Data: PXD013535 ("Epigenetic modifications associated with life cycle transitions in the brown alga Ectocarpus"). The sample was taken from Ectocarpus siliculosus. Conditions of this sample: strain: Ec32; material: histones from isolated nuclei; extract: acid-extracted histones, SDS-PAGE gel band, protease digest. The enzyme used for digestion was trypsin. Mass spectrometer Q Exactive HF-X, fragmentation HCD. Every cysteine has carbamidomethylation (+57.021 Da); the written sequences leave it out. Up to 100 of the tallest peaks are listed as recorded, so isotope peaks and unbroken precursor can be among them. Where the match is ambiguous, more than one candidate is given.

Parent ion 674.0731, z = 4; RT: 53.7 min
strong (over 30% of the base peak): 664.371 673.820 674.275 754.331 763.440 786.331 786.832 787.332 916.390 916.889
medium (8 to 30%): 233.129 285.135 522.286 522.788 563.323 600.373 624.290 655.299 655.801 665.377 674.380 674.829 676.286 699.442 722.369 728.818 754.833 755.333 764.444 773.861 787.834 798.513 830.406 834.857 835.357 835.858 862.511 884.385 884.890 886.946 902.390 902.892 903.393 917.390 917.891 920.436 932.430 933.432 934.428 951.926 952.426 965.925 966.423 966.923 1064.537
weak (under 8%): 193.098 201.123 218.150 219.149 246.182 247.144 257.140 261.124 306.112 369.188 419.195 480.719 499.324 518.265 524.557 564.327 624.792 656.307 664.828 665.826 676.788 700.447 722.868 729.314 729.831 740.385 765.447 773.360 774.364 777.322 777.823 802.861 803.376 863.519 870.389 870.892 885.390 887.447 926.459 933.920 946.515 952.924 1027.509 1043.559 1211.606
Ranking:
1. GYFEDRRPSSNM(ox)DPYVVTGM(ox)IVK (0.90)
Chemical formula: C117H181N31O38S2 | Mass error: +0.3 ppm | Explained intensity: 57% | Bonds covered: 9 of 22 | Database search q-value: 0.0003
What each peak is: 193.098: a2 | 201.123: internal VT | 233.129: internal PY-CO | 246.182: y2 | 261.124: internal PY | 306.112: internal TGM(ox) | 419.195: internal TGM(ox)I | 499.324: y5-CH4SO | 524.557: b13(3+) | 563.323: y5 | 564.327: y5 iso1 | 600.373: y6-CH4SO | 655.299: b11(2+) | 655.801: b11(2+) iso1 | 656.307: b11(2+) iso2 | 664.371: y6 | 665.377: y6 iso1 | 699.442: y7-CH4SO | 700.447: y7-CH4SO iso1 | 728.818: b12(2+) | 729.314: b12(2+) iso1 | 763.440: y7 | 764.444: y7 iso1 | 765.447: y7 iso2 | 777.322: b13-H2O(2+) | 777.823: b13-H2O(2+) iso1 | 786.331: b13(2+) | 786.832: b13(2+) iso1 | 787.332: b13(2+) iso2 | 787.834: b13(2+) iso3 | 798.513: y8-CH4SO | 834.857: b14(2+) | 835.357: b14(2+) iso1 | 835.858: b14(2+) iso2 | 862.511: y8 | 863.519: y8 iso1 | 916.390: b15(2+) | 916.889: b15(2+) iso1 | 917.390: b15(2+) iso2 | 917.891: b15(2+) iso3 | 965.925: b16(2+) | 966.423: b16(2+) iso1 | 966.923: b16(2+) iso2